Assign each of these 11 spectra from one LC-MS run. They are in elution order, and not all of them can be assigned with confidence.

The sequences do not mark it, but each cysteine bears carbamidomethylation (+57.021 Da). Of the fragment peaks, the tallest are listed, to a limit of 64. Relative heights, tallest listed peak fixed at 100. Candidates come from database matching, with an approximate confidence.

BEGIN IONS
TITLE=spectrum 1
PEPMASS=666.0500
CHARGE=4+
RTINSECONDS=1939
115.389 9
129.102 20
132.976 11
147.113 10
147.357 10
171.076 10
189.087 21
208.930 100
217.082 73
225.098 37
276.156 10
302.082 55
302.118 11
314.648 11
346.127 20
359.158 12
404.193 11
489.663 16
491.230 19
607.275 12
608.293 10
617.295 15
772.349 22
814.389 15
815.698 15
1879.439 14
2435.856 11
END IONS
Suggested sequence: TDESGGGGKEKEEEQDGLSVHSPCK picked at isotope +1 - strong
Molecular formula: C106H170N32O46S
Peaks accounted for: 217.082 b2, 772.349 y22^3+, 189.087 a2, 129.102 y1-H2O, 346.127 b3, 491.230 y4, 814.389 y7, 404.193 y3, 314.648 y5^2+, 147.113 y1

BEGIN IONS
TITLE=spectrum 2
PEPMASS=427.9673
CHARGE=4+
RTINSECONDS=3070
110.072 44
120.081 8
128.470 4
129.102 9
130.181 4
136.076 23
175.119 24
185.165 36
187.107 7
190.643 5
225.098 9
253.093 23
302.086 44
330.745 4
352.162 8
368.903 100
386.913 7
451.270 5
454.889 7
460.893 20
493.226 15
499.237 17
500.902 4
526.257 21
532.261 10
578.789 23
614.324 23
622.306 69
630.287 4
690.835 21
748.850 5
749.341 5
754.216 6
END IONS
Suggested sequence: LVDHSGDRVDYYIR picked at isotope +1 - very strong
Molecular formula: C75H114N22O24
Peaks accounted for: 622.306 y10^2+, 110.072 H immonium, 185.165 a2, 175.119 y1, 253.093 internal DH, 136.076 Y immonium, 578.789 y9^2+, 614.324 y4, 690.835 y11^2+, 460.893 y11^3+, 499.237 y12^3+, 532.261 y13^3+, 225.098 internal HS, 352.162 internal VDH, 451.270 y3

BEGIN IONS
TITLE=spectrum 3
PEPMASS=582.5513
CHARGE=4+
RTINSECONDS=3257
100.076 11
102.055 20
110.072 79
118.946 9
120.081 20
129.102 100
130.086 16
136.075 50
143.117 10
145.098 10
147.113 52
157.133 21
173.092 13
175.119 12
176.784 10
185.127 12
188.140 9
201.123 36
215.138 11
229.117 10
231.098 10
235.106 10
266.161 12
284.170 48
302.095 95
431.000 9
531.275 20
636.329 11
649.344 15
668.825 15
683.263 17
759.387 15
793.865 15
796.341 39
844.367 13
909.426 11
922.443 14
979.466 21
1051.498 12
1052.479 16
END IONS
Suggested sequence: ATHEEDLIKGQNIEVHLDHK picked at isotope +1 - strong
Molecular formula: C100H160N30O34
Peaks accounted for: 129.102 y1-H2O, 110.072 H immonium, 147.113 y1, 284.170 y2, 796.341 b7, 102.055 E immonium, 683.263 b6, 130.086 y1-NH3, 649.344 y5, 668.825 b12^2+, 173.092 b2, 266.161 y2-H2O, 909.426 b8, 636.329 y11-H2O^2+, 145.098 a2

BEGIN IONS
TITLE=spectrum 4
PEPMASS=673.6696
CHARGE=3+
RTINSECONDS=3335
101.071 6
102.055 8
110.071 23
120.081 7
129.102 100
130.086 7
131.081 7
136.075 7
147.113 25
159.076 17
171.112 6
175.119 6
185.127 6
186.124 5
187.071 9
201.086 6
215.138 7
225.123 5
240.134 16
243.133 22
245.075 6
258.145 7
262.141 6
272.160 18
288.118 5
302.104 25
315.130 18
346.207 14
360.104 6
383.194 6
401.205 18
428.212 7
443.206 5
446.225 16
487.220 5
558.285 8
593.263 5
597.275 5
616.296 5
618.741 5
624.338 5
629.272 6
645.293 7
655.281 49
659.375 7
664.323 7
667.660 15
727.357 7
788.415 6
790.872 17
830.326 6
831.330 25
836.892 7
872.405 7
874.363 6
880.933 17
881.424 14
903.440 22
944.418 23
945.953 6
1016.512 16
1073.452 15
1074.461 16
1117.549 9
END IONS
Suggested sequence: KEAEEASEKLDEALEAQK picked at isotope +1 - very strong
Molecular formula: C84H140N22O35
Peaks accounted for: 129.102 y1-H2O, 147.113 y1, 903.440 y8, 880.933 y16^2+, 1016.512 y9, 240.134 b2-H2O, 667.660 p-NH3^3+, 346.207 y3, 102.055 E immonium, 558.285 b10^2+, 258.145 b2, 659.375 y6, 130.086 y1-NH3, 836.892 b15^2+, 872.405 b16^2+, 788.415 y7, 101.071 Q immonium, 874.363 b8, 288.118 internal EAS

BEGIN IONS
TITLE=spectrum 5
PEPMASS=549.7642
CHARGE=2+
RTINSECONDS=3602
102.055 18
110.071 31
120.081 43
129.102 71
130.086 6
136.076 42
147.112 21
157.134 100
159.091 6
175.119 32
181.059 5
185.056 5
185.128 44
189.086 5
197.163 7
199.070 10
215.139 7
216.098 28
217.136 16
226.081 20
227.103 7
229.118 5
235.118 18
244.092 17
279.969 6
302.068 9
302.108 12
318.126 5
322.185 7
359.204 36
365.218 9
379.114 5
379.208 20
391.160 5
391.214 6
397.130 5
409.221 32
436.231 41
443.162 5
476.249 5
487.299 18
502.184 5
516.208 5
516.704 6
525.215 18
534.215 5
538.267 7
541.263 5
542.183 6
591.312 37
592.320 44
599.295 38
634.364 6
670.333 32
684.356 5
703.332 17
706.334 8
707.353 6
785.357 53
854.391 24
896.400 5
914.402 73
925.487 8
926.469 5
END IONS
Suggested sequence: ALEDAYGGFR - very strong
Molecular formula: C49H71N13O16 | Precursor error: -0.3 ppm | Cleavage: one end was not made by the enzyme
Peaks accounted for: 157.134 a2, 914.402 y8, 785.357 y7, 185.128 b2, 120.081 F immonium, 136.076 Y immonium, 436.231 y4, 599.295 y5, 175.119 y1, 670.333 y6, 379.208 y3, 102.055 E immonium, 322.185 y2

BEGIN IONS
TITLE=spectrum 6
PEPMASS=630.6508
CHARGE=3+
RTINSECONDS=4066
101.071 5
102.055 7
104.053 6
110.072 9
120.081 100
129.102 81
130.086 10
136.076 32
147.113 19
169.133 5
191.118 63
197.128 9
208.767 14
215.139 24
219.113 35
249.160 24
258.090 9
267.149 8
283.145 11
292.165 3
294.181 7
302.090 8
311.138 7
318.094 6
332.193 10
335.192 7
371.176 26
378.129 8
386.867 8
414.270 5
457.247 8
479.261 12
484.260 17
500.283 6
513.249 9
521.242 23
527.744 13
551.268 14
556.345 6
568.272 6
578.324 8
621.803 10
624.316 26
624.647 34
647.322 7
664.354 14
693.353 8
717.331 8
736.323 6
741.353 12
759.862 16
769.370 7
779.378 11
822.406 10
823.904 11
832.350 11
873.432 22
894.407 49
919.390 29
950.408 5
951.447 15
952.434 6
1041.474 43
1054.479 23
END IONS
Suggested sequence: EIKFEYKEEDVFGQK picked at isotope +1 - very strong
Molecular formula: C87H129N19O28
Peaks accounted for: 120.081 F immonium, 129.102 y1-H2O, 624.647 p-NH3^3+, 136.076 Y immonium, 624.316 p-H2O^3+, 215.139 a2, 147.113 y1, 759.862 y12^2+, 951.447 y8, 479.261 y4, 779.378 b12^2+, 823.904 y13^2+, 130.086 y1-NH3, 621.803 y10^2+, 332.193 y3, 822.406 y7, 578.324 y5, 693.353 y6, 102.055 a1, 568.272 internal KFEY, 500.283 b4-H2O, 101.071 Q immonium

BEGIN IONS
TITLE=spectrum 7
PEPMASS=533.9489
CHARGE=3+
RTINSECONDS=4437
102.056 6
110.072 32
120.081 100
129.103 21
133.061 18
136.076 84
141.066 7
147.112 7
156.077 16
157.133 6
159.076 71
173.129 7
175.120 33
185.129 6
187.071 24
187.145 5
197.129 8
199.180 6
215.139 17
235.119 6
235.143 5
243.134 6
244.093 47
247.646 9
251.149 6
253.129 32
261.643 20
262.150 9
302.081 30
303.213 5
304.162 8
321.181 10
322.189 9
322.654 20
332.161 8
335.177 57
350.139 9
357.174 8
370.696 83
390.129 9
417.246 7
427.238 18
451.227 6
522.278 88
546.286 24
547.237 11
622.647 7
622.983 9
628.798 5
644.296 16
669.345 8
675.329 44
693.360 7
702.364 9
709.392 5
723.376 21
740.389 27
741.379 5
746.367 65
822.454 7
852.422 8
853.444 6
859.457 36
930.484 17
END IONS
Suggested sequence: DRLHFALAEEIER picked at isotope +1 - very strong
Molecular formula: C70H111N21O22
Peaks accounted for: 120.081 F immonium, 522.278 b4, 370.696 b6^2+, 746.367 y6, 335.177 b5^2+, 675.329 y5, 859.457 y7, 175.120 y1, 253.129 b4-NH3^2+, 110.072 H immonium, 740.389 b6, 546.286 y4, 261.643 b4^2+, 427.238 b7^2+, 930.484 y8, 215.139 internal EI-CO, 669.345 b5, 304.162 y2, 417.246 y3, 102.056 E immonium, 157.133 internal AL-CO, 185.129 internal AL, 251.149 internal LH, 243.134 internal EI

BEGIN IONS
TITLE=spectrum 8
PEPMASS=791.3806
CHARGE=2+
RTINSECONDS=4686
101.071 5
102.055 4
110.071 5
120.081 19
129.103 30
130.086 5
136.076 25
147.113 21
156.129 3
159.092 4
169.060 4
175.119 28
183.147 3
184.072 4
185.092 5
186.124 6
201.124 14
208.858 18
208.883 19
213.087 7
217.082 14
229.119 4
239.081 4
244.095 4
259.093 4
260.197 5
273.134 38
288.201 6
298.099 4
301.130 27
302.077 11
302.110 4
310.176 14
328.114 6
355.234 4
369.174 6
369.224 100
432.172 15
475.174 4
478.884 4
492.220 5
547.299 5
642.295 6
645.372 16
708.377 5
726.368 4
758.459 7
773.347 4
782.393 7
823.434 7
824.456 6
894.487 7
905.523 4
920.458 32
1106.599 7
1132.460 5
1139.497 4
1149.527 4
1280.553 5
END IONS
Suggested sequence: DTEENSFIYIPPR picked at isotope +1 - very strong
Molecular formula: C71H105N17O24
Peaks accounted for: 369.224 y3, 175.119 y1, 136.076 Y immonium, 120.081 F immonium, 645.372 y5, 217.082 b2, 758.459 y6, 1106.599 y9, 328.114 b3-H2O, 102.055 E immonium, 905.523 y7

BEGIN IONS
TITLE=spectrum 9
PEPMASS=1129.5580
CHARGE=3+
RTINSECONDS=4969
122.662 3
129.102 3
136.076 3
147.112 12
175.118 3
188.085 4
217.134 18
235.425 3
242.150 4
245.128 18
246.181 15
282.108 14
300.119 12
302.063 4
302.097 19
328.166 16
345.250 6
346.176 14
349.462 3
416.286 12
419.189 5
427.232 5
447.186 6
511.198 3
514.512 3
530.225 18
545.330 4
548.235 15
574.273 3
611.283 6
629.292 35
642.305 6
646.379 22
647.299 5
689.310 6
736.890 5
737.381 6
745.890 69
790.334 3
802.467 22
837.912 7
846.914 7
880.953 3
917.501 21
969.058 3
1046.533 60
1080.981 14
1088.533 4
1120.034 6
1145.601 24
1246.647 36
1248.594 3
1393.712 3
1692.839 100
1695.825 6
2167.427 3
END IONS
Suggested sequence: unassigned

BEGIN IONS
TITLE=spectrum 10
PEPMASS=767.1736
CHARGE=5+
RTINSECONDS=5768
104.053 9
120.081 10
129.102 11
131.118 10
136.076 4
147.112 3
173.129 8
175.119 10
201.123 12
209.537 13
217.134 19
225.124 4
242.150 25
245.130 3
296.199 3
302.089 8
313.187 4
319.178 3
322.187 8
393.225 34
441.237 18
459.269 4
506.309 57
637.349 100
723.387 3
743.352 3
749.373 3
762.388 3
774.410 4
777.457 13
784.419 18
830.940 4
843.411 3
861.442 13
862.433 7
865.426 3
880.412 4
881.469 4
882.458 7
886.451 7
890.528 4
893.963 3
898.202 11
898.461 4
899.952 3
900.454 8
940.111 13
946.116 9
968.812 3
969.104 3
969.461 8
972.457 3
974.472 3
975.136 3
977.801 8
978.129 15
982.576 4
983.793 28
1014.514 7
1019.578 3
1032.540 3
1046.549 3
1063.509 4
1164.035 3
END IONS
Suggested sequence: VTLTMKEEDDGKFDETTTQGVVHTATNPFMLAFR picked at isotope +2 - moderate / VTLTMKEEDDGKFDETTTQ(+0.98)GVVHTATNPFMLAFR picked at isotope +1 - very weak
Peaks accounted for (best match): 637.349 y5, 506.309 y4, 393.225 y3, 983.793 b27^3+, 217.134 internal PF-CO, 784.419 y6, 441.237 y7^2+, 201.123 b2, 175.119 y1, 120.081 F immonium, 104.053 M immonium, 322.187 y2, 173.129 a2, 886.451 y16-NH3^2+, 881.469 y7, 830.940 y15^2+, 319.178 y5^2+, 245.130 internal PF, 296.199 b3-H2O

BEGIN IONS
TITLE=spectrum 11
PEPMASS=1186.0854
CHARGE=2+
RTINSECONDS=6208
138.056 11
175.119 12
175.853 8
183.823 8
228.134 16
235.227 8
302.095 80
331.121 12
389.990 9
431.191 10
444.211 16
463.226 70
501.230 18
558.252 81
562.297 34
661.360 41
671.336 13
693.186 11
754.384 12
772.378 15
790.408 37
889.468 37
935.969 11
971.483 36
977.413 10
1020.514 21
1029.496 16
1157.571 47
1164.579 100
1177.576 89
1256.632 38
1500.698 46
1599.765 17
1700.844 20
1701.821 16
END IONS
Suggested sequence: (+43.01)-ALSDAGLTVEDVHMVEVVGSGSR - strong
Molecular formula: C98H163N29O37S | Precursor error: +3.2 ppm
Peaks accounted for: 1177.576 p-NH3^2+, 558.252 b6, 463.226 y5, 1157.571 y11, 1500.698 y14, 661.360 y7, 1256.632 y12, 889.468 y9, 790.408 y8, 971.483 y19^2+, 562.297 y6, 1020.514 y10, 1700.844 y16, 501.230 b5, 1599.765 y15, 228.134 b2, 772.378 b8, 671.336 b7, 331.121 internal SDAG, 175.119 y1, 754.384 b8-H2O, 935.969 y18^2+

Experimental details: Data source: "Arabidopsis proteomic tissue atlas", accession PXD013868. The material is from Arabidopsis thaliana. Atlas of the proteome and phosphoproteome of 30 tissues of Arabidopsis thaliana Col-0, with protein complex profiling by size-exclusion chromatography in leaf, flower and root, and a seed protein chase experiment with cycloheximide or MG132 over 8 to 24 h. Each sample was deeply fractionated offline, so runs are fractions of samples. The digest was prepared with trypsin. Fragmentation was carried out by HCD, with Q Exactive HF as the instrument.